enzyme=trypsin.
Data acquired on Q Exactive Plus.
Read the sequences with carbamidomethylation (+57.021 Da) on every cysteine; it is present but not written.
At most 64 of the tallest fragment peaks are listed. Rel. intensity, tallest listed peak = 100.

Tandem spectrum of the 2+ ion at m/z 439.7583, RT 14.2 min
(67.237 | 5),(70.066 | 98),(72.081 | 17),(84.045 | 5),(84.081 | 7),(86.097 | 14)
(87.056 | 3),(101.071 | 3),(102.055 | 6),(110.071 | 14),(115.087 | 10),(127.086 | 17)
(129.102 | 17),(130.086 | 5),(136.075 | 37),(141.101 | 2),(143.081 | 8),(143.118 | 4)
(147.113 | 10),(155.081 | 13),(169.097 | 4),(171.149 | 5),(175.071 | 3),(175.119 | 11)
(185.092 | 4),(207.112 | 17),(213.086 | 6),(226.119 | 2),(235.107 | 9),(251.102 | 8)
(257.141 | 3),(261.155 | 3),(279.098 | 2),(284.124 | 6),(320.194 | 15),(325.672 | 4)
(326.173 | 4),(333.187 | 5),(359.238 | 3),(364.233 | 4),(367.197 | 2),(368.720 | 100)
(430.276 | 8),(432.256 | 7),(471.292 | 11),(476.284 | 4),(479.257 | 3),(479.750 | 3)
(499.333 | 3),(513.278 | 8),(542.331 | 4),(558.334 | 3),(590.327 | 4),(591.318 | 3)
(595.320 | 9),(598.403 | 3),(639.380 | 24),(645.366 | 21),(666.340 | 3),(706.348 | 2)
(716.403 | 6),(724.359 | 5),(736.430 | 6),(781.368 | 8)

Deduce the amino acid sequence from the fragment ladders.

From precursor m/z 439.7583 and charge 2+, the neutral mass comes to 877.502 Da.

y series, read from the C-terminus, beginning at water plus a proton (19.018):
y1 147.113: +128.095 = K
y2 261.155: +114.042 = N
y4 471.292: +210.137 = perhaps L/I + P (order unknown)
y5 542.331: +71.039 = A
y6 639.380: +97.049 = P
y7 736.430: +97.050 = P
End of the y ladder to MH+: 142.08 = perhaps A + A

These steps get as far as <142.08>PPA<210.137>NK, leaving the gaps open.

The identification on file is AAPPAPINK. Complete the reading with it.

142.08: AA, 142.074 by calculation
210.137: PI, 210.137 by calculation
The peptide's calculated mass is 877.502 Da.

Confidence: almost certain, 99%
What each peak is: y7(2+) 368.720 | imm(P) 70.066 | y6 639.380 | y1-H2O 129.102 | y6(2+) 320.194 | imm(L/I) 86.097 | y4 471.292 | y1 147.113 | a2 115.087 | b2 143.081 | imm(K-NH3) 84.081 | y7 736.430 | y1-NH3 130.086 | y5 542.331 | int. AP 169.097 | int. PPAPI 476.284 | int. PPAPIN 590.327 | y2 261.155 | imm(N) 87.056 | int. AP-CO 141.101